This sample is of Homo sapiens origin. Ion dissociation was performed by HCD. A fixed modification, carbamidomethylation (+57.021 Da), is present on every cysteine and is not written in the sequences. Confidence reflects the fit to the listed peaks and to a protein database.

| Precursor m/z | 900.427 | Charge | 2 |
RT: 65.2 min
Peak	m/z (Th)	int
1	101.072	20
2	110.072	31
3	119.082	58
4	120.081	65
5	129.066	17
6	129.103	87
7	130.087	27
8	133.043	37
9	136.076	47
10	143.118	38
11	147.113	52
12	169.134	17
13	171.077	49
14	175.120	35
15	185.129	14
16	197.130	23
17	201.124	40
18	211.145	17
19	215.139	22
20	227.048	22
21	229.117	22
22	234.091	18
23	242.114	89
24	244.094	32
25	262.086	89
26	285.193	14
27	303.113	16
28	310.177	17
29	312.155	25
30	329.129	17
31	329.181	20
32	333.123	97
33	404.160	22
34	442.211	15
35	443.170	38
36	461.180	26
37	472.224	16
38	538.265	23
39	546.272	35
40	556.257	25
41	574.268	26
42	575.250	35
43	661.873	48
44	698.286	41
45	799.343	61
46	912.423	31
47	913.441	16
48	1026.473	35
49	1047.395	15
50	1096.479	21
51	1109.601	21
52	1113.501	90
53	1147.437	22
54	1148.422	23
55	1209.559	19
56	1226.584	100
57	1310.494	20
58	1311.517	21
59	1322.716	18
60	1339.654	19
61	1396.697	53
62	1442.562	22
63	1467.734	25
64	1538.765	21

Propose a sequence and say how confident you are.
1. TCAAGILSNLTCNNYK (99%)

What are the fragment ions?
1226.58: y10
333.12: b3
1113.50: y9
262.09: b2
129.10: y1-H2O
799.34: y6
1396.70: y12
147.11: y1
136.08: imm. Y
698.29: y5
201.12: internal LS
443.17: b5-H2O
133.04: imm. C(cam)
1026.47: y8
546.27: a6
912.42: y7
130.09: y1-NH3
461.18: b5
574.27: b6
1467.73: y13
556.26: b6-H2O
538.27: y4
197.13: internal LT-H2O
215.14: internal LT
404.16: b4
1096.48: y9-NH3
1538.77: y14
101.07: internal AG-CO
329.18: internal NLT
1209.56: y10-NH3
1339.65: y11
234.09: a2
129.07: internal AG
310.18: y2
303.11: internal CAA

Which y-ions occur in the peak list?
y1, y2, y4, y5, y6, y7, y8, y9, y10, y11, y12, y13 and y14.

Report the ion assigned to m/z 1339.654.
m/z 1339.654 represents y11, namely the last 11 residues (ILSNLTCNNYK), charge 1+.

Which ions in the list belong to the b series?
b2, b3, b4, b5 and b6.